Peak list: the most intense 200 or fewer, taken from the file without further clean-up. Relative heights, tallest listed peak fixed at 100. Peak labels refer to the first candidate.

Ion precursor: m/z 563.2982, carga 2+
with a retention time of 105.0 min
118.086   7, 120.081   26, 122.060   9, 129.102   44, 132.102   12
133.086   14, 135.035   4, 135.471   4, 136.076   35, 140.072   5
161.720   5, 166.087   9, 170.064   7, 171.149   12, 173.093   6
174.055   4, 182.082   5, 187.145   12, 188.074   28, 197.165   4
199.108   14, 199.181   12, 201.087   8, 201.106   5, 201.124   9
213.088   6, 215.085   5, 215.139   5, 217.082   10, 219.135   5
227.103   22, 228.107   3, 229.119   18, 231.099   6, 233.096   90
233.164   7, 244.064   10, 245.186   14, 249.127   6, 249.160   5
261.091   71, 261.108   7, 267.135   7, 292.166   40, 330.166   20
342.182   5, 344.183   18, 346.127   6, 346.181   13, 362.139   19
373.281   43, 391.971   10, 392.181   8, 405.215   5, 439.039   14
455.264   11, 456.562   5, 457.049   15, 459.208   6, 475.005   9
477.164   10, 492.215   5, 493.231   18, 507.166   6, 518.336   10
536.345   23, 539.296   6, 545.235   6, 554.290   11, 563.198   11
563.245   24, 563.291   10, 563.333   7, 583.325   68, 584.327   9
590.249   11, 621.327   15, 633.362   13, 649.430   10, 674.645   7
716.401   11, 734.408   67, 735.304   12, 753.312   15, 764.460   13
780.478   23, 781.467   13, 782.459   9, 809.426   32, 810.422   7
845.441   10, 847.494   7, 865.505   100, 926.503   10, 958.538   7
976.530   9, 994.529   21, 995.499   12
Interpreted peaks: 132.102 = y1 +L, 245.186 = y2 +L, 373.281 = y3 +K, 536.345 = y4 +Y, 649.430 = y5 +L, 764.460 = y6 +D, 865.505 = y7 +T, 261.091 = b2 +ME, 362.139 = b3 +T, 477.164 = b4 +D, 590.249 = b5 +L, 753.312 = b6 +Y, 518.336 = y4-H2O, 847.494 = y7-H2O, 976.530 = y8-H2O, 735.304 = b6-H2O, 233.096 = a2, 554.290 = precursor-H2O++, 330.166 = TDL internal, 346.127 = ETD internal, 392.181 = DLY internal, 459.208 = ETDL internal, 493.231 = TDLY internal, 136.076 = imm(Y)
Sequence: METDLYKLL
Chance of being right: 99%
Elemental formula: C51H84N10O16S | Bond coverage: 7 of 8 | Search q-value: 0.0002 | Observed mass: 1124.582 Da | Order not fixed by the main ion series: M1-E2

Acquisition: In terms of species, the sample is from Homo sapiens. Experimental condition: material: primary tumor tissue (colon); clinical group: colorectal signet ring cell carcinoma; extract: HLA class I peptides (W6/32 immunoprecipitation). Sample preparation did not include digestion with a protease. These spectra were measured on Orbitrap Ascend.